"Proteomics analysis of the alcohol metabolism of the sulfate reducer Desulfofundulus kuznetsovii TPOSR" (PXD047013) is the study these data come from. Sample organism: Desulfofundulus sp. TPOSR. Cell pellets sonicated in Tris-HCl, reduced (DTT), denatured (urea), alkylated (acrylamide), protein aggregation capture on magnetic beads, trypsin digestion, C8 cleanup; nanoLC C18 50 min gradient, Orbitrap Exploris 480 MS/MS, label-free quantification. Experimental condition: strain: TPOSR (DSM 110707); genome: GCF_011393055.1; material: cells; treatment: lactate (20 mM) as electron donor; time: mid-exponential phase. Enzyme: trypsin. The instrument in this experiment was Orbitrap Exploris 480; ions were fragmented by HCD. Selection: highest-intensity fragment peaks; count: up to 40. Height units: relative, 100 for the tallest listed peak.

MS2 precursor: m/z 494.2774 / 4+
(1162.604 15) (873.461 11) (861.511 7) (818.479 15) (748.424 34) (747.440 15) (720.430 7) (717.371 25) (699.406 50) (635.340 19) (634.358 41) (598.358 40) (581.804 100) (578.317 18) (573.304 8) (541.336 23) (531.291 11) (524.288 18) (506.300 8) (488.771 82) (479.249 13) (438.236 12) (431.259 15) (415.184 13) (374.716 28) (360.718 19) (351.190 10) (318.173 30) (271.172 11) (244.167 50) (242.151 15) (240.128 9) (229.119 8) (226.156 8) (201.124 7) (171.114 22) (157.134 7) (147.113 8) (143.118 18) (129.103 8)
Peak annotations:
129.10,y1-H2O
147.11,y1
201.12,int(SI)
226.16,y2-H2O
229.12,int(LD)
240.13,b4^2
244.17,y2
271.17,y5^2
318.17,b6^2
351.19,b3
374.72,b7^2
415.18,int(LDAD)
431.26,b8^2
479.25,b4
488.77,b9^2
524.29,b10^2
541.34,y5
578.32,b5
581.80,b11^2
598.36,y6
635.34,b6
699.41,y7
720.43,a7
748.42,b7
861.51,b8
1162.60,b11
ID: RGHQVGILDADITGPSIPK (99%)
Intensity explained: 74% | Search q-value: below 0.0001 | Precursor neutral mass: 1973.080 Da | Residues whose order the peaks leave open: R1-H3, P15-I17
Likely co-fragmented peptide: GLAIGAPYVK (2+, m/z 494.80): b2 171.11, b3 242.15, y4 506.30, y6 634.36, y7 747.44, y8 818.48